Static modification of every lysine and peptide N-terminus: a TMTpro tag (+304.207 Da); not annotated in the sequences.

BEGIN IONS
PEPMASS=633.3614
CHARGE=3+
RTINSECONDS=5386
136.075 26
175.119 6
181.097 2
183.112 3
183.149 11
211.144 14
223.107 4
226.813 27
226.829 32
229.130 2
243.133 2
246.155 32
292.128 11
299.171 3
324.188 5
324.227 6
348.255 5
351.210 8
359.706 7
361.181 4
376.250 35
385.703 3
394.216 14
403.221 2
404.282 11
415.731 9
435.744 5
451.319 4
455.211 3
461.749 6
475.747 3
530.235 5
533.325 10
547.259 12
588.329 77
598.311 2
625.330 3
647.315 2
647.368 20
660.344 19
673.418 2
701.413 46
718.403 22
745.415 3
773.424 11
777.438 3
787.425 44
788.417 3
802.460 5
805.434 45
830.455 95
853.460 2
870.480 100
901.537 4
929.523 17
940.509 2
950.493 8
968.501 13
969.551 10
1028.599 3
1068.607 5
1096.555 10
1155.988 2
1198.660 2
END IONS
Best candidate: APDIEVVPLIWDAR
Estimated probability: 99%
Molecular formula: C82[13C]7H141N19[15N]2O24 | Calculated mass: 1897.0634 Da | Explained intensity: 59% | Backbone bonds with an ion: 12 of 13 | From protein: UgpQ protein (ugpQ, Q6MJG0) | Protein positions: 224-237 | Taxon: Bdellovibrio bacteriovorus | Observed mass: 1897.062 Da | Order not shown by the fragments: P2-D3
Peak identities: 175.12 (y1), 246.16 (y2), 361.18 (y3), 181.10 (y3²⁺), 547.26 (y4), 660.34 (y5), 773.42 (y6), 870.48 (y7), 435.74 (y7²⁺), 969.55 (y8), 1068.61 (y9), 376.25 (b1), 588.33 (b3), 701.41 (b4), 830.46 (b5), 929.52 (b6), 1028.60 (b7), 229.13 (y2-NH3), 530.24 (y4-NH3), 853.46 (y7-NH3), 348.26 (a1), 673.42 (a4), 802.46 (a5), 183.15 (internal-PL-CO), 211.14 (internal-PL), 243.13 (internal-IE), 324.23 (internal-PLI), 455.21 (internal-PDIE), 625.33 (internal-PLIWD)

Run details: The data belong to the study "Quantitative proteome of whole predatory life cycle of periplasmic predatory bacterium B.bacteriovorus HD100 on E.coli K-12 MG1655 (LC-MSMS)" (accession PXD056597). The sample is from Bdellovibrio bacteriovorus HD100. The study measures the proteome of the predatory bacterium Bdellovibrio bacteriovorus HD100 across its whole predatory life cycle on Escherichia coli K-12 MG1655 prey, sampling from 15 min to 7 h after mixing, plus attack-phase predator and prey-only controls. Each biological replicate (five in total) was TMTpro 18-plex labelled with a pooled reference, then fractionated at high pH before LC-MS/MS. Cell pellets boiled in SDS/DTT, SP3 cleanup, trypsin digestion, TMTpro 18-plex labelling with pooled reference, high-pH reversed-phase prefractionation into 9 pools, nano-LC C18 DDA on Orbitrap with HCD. The sample: strain: HD100 and K-12 MG1655; material: cell pellet; genotype: wild type; medium: Ca/HEPES buffer. The digesting enzyme was trypsin. For these measurements the instrument was Orbitrap Fusion Lumos.